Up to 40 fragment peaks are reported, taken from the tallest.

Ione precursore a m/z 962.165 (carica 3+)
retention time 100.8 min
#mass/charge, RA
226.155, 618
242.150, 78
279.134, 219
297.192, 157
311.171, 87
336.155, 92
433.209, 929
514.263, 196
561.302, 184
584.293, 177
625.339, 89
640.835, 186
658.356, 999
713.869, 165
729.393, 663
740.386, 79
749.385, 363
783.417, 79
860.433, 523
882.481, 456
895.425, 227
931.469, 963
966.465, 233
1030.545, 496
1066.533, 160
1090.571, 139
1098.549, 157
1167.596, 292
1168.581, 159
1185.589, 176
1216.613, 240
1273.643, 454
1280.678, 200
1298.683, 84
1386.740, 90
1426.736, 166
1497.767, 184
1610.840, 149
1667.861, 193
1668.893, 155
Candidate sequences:
#1 LFNHLSAVSESIQALGWVAMAPKPGPY at M+1 0.90
Modifications: none
Theoretical neutral mass: 2882.4789 Da
Share of listed intensity explained: 89%
Backbone bonds with an ion: 19 of 26
Fragment annotation: 226.155 -> internal PK, 242.150 -> internal IQ, 279.134 -> y2, 297.192 -> internal APK, 336.155 -> y3, 433.209 -> y4, 561.302 -> y5, 584.293 -> b11-H2O(2+), 625.339 -> b5, 640.835 -> b12-H2O(2+), 658.356 -> y6, 713.869 -> b13(2+), 729.393 -> y7, 740.386 -> b14-H2O(2+), 749.385 -> b14(2+), 783.417 -> b7, 860.433 -> y8, 882.481 -> b8, 931.469 -> y9, 1030.545 -> y10, 1098.549 -> b10, 1167.596 -> b11-H2O, 1168.581 -> b11-NH3, 1185.589 -> b11, 1216.613 -> y11, 1273.643 -> y12, 1280.678 -> b12-H2O, 1298.683 -> b12, 1386.740 -> y13, 1426.736 -> b13, 1497.767 -> b14, 1610.840 -> b15, 1667.861 -> b16

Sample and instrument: This one is from Homo sapiens. Sample details: material: lung tissue; clinical group: lung adenocarcinoma tumor; method: nanoLC-MS/MS, Q Exactive Plus, data-dependent, label-free. Tandem mass spectra were obtained by HCD.